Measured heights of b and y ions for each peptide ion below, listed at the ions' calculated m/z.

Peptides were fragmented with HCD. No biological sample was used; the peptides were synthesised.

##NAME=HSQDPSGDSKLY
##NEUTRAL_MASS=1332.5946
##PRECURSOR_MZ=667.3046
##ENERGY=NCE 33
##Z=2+
182.081 (5) y1
225.098 (51) b2
295.165 (21) y2
326.638 (1) b6(2+)
353.157 (11) b3
423.260 (8) y3
468.184 (100) b4
510.292 (13) y4
520.226 (5) b10(2+)
565.237 (3) b5
576.768 (55) b11(2+)
652.269 (14) b6
682.341 (4) y6
709.290 (11) b7
769.373 (2) y7
824.317 (59) b8
866.425 (35) y8
911.349 (70) b9
981.452 (5) y9
1039.444 (27) b10
1109.511 (3) y10
1196.543 (9) y11

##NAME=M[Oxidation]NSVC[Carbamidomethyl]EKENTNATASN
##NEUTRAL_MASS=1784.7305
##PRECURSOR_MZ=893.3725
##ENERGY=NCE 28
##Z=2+
133.061 (53) y1
220.093 (100) y2
262.086 (96) b2
291.130 (28) y3
349.118 (56) b3
392.178 (36) y4
448.186 (35) b4
697.787 (27) b12(2+)
1108.440 (33) b9
1338.559 (28) y12

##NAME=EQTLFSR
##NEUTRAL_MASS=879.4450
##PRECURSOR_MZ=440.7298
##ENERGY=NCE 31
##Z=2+
175.119 (19) y1
258.108 (7) b2
262.151 (37) y2
312.179 (5) y5(2+)
409.219 (100) y3
522.303 (37) y4
623.351 (79) y5

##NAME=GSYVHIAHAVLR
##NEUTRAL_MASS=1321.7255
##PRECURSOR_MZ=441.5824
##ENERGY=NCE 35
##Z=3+
145.061 (12) b2
175.119 (39) y1
288.203 (12) y2
298.187 (28) y5(2+)
308.124 (6) b3
333.706 (12) y6(2+)
387.271 (25) y3
390.248 (17) y7(2+)
433.219 (5) b8(2+)
458.309 (60) y4
458.777 (100) y8(2+)
508.312 (29) y9(2+)
544.251 (5) b5
589.843 (11) y10(2+)
595.367 (32) y5
633.359 (3) y11(2+)
657.336 (4) b6
666.405 (97) y6
728.373 (5) b7
779.489 (53) y7
916.548 (7) y8

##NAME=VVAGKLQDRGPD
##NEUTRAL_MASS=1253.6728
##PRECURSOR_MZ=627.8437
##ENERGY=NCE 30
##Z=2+
199.144 (32) b2
231.098 (4) y2
270.181 (8) b3
288.119 (2) y3
327.203 (4) b4
444.220 (12) y4
455.298 (6) b5
464.746 (10) y8(2+)
484.288 (4) b9(2+)
493.257 (27) y9(2+)
512.799 (2) b10(2+)
528.775 (100) y10(2+)
559.247 (9) y5
561.325 (2) b11(2+)
568.382 (9) b6
578.309 (32) y11(2+)
687.306 (21) y6
696.440 (2) b7
800.390 (42) y7
811.467 (5) b8
928.485 (6) y8
985.506 (17) y9
1024.590 (1) b10
1056.543 (43) y10
1155.612 (2) y11